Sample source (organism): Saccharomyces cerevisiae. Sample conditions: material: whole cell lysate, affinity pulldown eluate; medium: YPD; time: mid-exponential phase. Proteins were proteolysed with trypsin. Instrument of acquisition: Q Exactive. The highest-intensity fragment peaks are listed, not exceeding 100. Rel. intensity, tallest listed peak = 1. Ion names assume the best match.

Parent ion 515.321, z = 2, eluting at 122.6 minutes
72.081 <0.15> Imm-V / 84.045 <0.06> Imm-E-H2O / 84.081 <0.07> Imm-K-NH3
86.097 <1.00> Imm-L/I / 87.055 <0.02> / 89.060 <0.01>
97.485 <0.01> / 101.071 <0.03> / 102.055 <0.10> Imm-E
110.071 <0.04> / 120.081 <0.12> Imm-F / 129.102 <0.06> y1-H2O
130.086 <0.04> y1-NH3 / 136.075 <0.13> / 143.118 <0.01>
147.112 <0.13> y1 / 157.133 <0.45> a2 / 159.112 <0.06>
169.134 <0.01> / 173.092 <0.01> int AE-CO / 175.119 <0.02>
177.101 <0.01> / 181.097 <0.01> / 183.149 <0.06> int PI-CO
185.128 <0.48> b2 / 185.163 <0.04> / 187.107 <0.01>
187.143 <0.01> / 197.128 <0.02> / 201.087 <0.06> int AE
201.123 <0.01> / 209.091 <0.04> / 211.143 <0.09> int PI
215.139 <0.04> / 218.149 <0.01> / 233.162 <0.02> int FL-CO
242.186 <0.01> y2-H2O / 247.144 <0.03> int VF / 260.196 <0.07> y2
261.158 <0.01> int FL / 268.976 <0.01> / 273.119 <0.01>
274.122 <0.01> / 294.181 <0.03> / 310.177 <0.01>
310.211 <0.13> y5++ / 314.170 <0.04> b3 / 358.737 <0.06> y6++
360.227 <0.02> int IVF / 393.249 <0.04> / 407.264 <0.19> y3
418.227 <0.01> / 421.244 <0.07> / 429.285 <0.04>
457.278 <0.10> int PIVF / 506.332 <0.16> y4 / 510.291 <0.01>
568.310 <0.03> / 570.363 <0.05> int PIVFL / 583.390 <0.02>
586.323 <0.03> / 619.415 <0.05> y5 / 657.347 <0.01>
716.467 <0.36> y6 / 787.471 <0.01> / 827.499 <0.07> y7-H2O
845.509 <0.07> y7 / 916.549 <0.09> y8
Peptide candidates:
- LAEPIVFLK	99%
Formula: C51H84N10O12
Theoretical neutral mass: 1028.6270 Da
Bond coverage: 8 of 8
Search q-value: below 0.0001
Protein match: Arrestin-related trafficking adapter 6 (ALY1, P36117)
Location: 42-50
Observed mass: 1028.627 Da
Residues the ladder does not order: none